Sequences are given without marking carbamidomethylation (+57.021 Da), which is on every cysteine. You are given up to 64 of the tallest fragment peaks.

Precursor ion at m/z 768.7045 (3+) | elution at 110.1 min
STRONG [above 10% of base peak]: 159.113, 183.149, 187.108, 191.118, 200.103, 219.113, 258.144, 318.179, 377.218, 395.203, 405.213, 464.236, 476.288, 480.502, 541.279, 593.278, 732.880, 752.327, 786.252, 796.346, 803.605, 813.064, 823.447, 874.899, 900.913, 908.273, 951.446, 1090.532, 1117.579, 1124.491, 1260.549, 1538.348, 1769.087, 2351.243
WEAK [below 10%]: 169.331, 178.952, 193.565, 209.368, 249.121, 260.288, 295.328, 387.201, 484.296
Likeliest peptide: SVAFVPISGWHGDNMLETSEK
ID confidence: good, 90%
PTMs: none
Monoisotopic mass: 2303.0892 Da
Share of listed intensity explained: 58%
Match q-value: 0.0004
Precursor neutral mass: 2303.092 Da
Cleavage: one end was not made by the enzyme
Residues the ladder does not order: S1-V2, P6-S8, G9-W10, H11-D13, N14-L16, T18-K21
Explained peaks:
- y_4, 464.24
- y_5, 593.28
- y_8, 951.45
- y_11, 1260.55
- y_13++, 752.33
- y_16++, 900.91
- b_2, 187.11
- b_3, 258.14
- b_4, 405.21
- b_4-H2O, 387.20
- a_2, 159.11
- a_4, 377.22
- int. AF-CO, 191.12
- int. AF, 219.11
- int. VAF, 318.18
- int. PISGW, 541.28

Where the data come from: In terms of species, the sample is from Sparus aurata. Sample details: material: liver; trial: overcrowding; time: 54 days. Cleaved with trypsin. Acquisition was done on Q Exactive.